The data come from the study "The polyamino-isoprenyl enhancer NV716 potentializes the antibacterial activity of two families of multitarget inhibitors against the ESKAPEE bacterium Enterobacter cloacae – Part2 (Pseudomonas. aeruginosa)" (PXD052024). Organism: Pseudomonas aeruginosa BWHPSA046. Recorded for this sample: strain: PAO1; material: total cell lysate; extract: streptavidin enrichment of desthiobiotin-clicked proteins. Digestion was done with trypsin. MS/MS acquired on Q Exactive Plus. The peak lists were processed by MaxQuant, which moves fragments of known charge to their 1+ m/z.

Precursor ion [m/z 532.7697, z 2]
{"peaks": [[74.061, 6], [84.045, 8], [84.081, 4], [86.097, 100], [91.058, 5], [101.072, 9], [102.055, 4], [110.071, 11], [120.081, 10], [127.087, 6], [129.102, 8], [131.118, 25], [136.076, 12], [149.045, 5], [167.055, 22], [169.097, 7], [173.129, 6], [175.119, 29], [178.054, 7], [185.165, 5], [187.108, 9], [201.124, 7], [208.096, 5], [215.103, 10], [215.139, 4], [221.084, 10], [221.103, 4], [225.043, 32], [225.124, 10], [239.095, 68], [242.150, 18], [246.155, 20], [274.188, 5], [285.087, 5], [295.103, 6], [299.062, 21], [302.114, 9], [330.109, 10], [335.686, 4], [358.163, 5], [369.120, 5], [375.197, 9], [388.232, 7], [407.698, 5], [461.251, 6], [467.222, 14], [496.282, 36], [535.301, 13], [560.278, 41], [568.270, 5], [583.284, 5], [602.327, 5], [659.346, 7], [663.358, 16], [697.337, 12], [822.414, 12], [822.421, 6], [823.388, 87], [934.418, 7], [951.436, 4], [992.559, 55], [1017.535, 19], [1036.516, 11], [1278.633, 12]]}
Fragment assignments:
84.045 Imm-Q-NH3
86.097 Imm-L/I
101.072 Imm-Q
120.081 Imm-F
175.119 y1
225.124 b2-NH3
242.150 b2
274.188 y2
388.232 y3
535.301 y4
663.358 y5
823.388 y6
934.418 y7-NH3
Peptide matches:
* LQC(+57.02)QFNVR [99%]
PTMs: carbamidomethylation on C3 | Elemental formula: C45H73N15O13S | Intensity explained: 34% | Bond coverage: 6 of 7 | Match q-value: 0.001